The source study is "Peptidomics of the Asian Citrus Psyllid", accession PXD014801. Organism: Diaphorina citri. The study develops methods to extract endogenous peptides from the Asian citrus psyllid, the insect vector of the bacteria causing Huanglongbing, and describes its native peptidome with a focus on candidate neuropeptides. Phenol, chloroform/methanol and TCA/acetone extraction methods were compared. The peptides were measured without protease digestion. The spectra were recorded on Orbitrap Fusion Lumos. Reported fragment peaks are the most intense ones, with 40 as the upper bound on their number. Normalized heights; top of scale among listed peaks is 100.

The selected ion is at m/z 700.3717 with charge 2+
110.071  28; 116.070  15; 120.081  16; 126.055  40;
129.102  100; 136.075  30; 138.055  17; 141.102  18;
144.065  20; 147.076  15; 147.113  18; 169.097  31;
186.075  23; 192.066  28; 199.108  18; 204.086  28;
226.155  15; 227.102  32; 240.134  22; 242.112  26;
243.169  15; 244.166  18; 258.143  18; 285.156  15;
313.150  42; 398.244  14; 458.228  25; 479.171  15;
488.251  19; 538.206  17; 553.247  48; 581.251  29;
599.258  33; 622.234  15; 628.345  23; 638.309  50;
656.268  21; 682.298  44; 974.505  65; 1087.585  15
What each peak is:
- y1 +K, 147.11
- y9, 974.51
- y10 +I, 1087.59
- y12²⁺ +PA, 628.35
- b3 +SGP, 242.11
- b4 +A, 313.15
- y1-H2O, 129.10
- y2-NH3, 258.14
- a4, 285.16
- immonium H, 110.07
- immonium F, 120.08
Proposed sequence: SGPAIGGHSTFLQK (fairly high)
Precursor error: +2.3 ppm
Explained intensity: 34%
Bonds covered: 5 of 13